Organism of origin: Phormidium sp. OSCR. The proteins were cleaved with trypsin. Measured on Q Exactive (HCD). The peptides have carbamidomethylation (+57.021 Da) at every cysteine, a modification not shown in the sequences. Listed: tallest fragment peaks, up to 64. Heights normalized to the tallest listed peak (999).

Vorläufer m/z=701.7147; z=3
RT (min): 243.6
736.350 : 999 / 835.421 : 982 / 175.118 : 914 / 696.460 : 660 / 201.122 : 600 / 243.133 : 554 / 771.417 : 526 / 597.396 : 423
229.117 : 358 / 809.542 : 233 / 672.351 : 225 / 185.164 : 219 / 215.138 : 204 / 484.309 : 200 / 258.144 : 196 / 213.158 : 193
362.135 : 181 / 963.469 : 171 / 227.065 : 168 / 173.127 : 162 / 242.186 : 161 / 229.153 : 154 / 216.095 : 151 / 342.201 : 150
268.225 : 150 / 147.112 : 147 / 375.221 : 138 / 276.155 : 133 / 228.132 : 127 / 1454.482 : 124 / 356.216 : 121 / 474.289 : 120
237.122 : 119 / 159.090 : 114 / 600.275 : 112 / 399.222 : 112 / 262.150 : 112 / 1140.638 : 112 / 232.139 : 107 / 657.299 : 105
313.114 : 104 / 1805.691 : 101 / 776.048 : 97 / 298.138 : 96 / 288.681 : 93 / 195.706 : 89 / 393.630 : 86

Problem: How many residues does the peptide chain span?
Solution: 18 amino acid residues.

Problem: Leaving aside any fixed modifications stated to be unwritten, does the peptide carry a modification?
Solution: Reportable modification: yes; oxidation on M14.

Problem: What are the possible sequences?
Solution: LKLEIVIEDSQVDM[+15.9949]VVEK
Confidence: confident, 99%

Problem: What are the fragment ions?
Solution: y1 = 147.112 | internal IV-CO = 185.164 | internal VE-CO = 201.122 | internal IV = 213.158 | internal LE-CO = 215.138 | internal SQ = 216.095 | internal QV = 228.132 | internal VE = 229.117 | b2 = 242.186 | internal LE = 243.133 | y2-H2O = 258.144 | y2 = 276.155 | internal EIV = 342.201 | internal LEI = 356.216 | internal VDM[+15.9949] = 362.135 | y3 = 375.221 | y4 = 474.289 | b4 = 484.309 | b5 = 597.396 | y6-CH4SO = 672.351 | b6 = 696.460 | y6 = 736.350 | y7-CH4SO = 771.417 | b7 = 809.542 | y7 = 835.421 | y8 = 963.469 | b10 = 1140.638

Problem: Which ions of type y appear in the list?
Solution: y1, y2, y3, y4, y6, y7 and y8.

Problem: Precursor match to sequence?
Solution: That is an error of +2.0 ppm, since the calculated m/z is 701.7133.

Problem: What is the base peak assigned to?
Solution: m/z 736.350 = y6; the last 6 residues (DMVVEK), charge 1+.